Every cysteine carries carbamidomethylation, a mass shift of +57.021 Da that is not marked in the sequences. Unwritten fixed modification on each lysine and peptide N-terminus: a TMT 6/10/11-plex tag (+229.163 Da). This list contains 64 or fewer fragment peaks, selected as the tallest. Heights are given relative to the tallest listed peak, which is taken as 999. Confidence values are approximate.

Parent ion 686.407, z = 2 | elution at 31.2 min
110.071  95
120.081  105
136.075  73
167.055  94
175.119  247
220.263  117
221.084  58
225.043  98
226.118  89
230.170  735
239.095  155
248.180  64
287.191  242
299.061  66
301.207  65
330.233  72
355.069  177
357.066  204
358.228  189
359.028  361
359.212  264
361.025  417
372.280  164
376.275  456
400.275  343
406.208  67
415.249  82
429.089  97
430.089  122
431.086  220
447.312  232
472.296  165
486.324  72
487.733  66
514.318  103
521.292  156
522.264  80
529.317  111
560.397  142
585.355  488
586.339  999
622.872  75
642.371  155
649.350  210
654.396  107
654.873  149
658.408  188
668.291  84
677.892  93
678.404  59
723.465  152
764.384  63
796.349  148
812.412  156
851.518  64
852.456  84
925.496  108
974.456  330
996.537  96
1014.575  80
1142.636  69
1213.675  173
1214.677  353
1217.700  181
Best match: GAYQYLAK, almost certain
Modified residues: only the fixed ones; Formula: C59[13C]8H104N12[15N]2O16; Calculated monoisotopic mass: 1370.7964 Da; Cleavages seen: 7 of 7; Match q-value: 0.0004; Observed mass: 1370.799 Da
Peak identities: 136.075 = imm. Y, 230.170 = tag ion, 287.191 = b1, 330.233 = a2, 358.228 = b2, 376.275 = y1, 447.312 = y2, 521.292 = b3, 560.397 = y3, 649.350 = b4, 677.892 = prec-NH3++, 723.465 = y4, 812.412 = b5, 851.518 = y5, 925.496 = b6, 996.537 = b7, 1014.575 = y6

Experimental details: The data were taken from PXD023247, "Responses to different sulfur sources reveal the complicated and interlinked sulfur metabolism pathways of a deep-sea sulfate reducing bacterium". organism=Oceanidesulfovibrio marinus. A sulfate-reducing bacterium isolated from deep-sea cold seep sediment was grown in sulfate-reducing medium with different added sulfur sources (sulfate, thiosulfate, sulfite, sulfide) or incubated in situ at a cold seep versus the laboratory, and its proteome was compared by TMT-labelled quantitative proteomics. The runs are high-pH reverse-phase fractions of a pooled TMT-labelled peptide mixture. Peptides were generated by digestion with trypsin. MS2 spectra: HCD, acquired on Q Exactive Plus.